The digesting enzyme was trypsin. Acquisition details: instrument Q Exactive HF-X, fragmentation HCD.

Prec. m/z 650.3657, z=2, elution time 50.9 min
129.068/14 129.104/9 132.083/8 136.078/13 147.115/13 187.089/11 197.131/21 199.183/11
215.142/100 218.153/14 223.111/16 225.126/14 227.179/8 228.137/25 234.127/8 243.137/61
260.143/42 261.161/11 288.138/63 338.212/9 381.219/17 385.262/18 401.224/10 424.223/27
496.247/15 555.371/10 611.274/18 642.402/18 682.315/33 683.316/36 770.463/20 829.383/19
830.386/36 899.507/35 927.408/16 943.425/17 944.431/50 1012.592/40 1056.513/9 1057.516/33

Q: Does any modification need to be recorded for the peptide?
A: No, none to report.

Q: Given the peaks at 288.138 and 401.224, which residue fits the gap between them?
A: They sit 113.086 apart, and that matches leucine or isoleucine (L/I) (residue mass 113.084).

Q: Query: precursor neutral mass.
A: 1298.717 Da [(m/z − 1.00728) × 2].

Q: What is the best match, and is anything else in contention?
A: TWIEQSGLPIR
ID confidence: 0.99
Other candidates: none

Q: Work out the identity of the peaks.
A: 260.143 (a2) | 288.138 (b2) | 385.262 (y3) | 401.224 (b3) | 555.371 (y5) | 642.402 (y6) | 770.463 (y7) | 899.507 (y8) | 1012.592 (y9)
Further peaks fit a co-eluting peptide: ELLNFADDYAK [z=2] - 147.115 (y1) | 218.153 (y2) | 243.137 (b2) | 381.219 (y3) | 496.247 (y4) | 611.274 (y5) | 682.315 (y6) | 829.383 (y7) | 943.425 (y8) | 1056.513 (y9)